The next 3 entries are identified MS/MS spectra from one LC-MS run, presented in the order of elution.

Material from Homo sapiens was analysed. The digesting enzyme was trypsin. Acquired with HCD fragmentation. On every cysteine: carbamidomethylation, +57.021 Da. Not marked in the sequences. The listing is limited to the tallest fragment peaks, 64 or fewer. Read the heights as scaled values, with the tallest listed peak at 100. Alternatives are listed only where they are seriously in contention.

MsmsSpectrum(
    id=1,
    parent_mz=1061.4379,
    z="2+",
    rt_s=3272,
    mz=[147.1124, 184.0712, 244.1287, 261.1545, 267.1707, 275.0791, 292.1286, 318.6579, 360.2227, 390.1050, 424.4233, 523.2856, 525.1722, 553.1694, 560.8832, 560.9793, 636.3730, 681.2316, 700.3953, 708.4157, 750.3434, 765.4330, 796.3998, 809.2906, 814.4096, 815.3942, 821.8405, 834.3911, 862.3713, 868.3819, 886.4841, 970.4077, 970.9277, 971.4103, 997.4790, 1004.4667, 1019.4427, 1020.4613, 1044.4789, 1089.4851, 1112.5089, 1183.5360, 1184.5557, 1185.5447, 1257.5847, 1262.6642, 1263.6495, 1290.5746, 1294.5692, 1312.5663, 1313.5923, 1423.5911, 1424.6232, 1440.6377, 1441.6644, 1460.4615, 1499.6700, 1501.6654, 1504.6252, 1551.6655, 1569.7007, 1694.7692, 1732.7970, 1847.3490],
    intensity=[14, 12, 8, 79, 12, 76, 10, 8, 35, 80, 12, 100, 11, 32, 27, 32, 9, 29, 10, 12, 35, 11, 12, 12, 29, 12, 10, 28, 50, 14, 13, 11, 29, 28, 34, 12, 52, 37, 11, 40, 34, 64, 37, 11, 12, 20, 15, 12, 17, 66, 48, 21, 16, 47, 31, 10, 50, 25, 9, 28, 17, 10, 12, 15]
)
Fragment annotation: y1 at 147.1124; y2-NH3 at 244.1287; y2 at 261.1545; b2 at 275.0791; internal YQ at 292.1286; y3 at 360.2227; b3 at 390.1050; y4 at 523.2856; a4 at 525.1722; b4 at 553.1694; y5 at 636.3730; b5 at 681.2316; y6 at 796.3998; b6 at 809.2906; y8 at 997.4790; y9 at 1112.5089; y10 at 1183.5360; y11-H2O at 1294.5692; y11 at 1312.5663; y12-NH3 at 1423.5911; y12 at 1440.6377; y13-NH3 at 1551.6655
First choice: NCDYQQEADNSCIYVNK with an M+1 precursor [90%]
Mods: only the fixed ones | Chemical formula: C86H129N25O34S2 | Matched intensity: 48% | Backbone bonds with an ion: 14 of 16 | Protein: DNA-directed RNA polymerase II subunit RPB9 (POLR2I, P36954) | Neutral mass: 2120.861 Da (M+1 peak)

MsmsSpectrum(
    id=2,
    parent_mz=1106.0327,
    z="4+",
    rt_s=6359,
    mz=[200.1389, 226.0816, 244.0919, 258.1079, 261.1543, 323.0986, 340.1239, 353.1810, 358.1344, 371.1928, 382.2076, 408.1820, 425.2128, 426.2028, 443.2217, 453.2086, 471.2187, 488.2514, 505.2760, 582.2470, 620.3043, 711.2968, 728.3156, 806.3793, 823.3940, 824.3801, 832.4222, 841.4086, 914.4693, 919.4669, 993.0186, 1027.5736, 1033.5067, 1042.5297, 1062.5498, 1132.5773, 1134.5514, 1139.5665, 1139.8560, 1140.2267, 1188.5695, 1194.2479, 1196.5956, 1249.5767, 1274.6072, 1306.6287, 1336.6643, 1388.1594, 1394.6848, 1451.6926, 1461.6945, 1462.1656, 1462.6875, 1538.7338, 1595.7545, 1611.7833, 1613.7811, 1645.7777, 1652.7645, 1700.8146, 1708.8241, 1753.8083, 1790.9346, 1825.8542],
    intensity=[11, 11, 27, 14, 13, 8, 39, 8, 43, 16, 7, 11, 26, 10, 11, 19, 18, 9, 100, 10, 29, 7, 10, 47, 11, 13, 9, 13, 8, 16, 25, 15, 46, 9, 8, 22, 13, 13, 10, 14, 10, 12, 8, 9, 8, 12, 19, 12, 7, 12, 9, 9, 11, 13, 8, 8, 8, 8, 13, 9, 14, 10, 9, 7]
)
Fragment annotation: b2-H2O at 226.0816; b2 at 244.0919; internal EQ at 258.1079; y2 at 261.1543; b3-H2O at 340.1239; internal IEQ-H2O at 353.1810; b3 at 358.1344; internal IEQ at 371.1928; internal PVNA at 382.2076; a4 at 443.2217; b4-H2O at 453.2086; b4 at 471.2187; y4-NH3 at 488.2514; y4 at 505.2760; b5-H2O at 582.2470; y5 at 620.3043; b6-NH3 at 711.2968; b6 at 728.3156; y6 at 806.3793; b7-H2O at 823.3940; b7-NH3 at 824.3801; b7 at 841.4086; y7 at 919.4669; y8 at 1033.5067; y9 at 1132.5773; y11 at 1336.6643; y12 at 1451.6926; y26++ at 1461.6945; y13 at 1538.7338; y14 at 1595.7545; y15 at 1652.7645; y31++ at 1708.8241; y16 at 1753.8083
First choice: ENNIEQIYPVNAISFHNIHNTFATGGSDGFVNIWDPFNK with an M+1 precursor [90%]
Mods: none | Chemical formula: C201H287N53O61 | Matched intensity: 66% | Backbone bonds with an ion: 20 of 38 | Protein: Mitotic checkpoint protein BUB3 (BUB3, O43684) | Neutral mass: 4420.102 Da (M+1 peak)

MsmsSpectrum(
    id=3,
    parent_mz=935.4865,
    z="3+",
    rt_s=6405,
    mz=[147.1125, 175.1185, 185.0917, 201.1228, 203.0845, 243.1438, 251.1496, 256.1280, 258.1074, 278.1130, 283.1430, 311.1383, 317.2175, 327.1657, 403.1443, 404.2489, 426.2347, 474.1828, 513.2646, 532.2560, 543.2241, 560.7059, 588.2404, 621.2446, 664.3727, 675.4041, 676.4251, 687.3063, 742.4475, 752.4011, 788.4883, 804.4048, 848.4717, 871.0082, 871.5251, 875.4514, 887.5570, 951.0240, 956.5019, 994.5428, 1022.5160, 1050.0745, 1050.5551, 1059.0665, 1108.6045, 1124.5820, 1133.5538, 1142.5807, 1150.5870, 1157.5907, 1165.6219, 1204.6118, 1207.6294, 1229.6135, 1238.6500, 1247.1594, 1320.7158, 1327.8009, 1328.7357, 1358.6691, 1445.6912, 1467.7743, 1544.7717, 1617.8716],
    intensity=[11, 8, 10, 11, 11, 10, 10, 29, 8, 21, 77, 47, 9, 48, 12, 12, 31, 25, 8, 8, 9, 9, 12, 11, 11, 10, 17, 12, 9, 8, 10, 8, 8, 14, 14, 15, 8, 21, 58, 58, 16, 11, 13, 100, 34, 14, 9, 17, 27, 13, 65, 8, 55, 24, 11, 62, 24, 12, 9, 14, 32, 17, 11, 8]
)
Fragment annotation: y1 at 147.1125; internal SL at 201.1228; internal YN at 278.1130; a2 at 283.1430; b2 at 311.1383; y3 at 317.2175; y4 at 404.2489; b4 at 588.2404; y7 at 675.4041; b5 at 687.3063; y14++ at 742.4475; y8 at 788.4883; y17++ at 871.0082; y9 at 887.5570; y18++ at 951.0240; y19++ at 994.5428; y20-H2O++ at 1050.0745; y20-NH3++ at 1050.5551; y20++ at 1059.0665; y21++ at 1108.6045; y22++ at 1165.6219; y23-NH3++ at 1238.6500; y23++ at 1247.1594; y13 at 1327.8009
First choice: FYYNVESCGSLRPETIVLSALSGLK with an M+1 precursor [90%]
Mods: only the fixed ones | Chemical formula: C126H199N31O39S | Matched intensity: 49% | Backbone bonds with an ion: 15 of 24 | Protein: DNA-directed RNA polymerase II subunit RPB3 (POLR2C, P19387) | Neutral mass: 2803.438 Da (M+1 peak)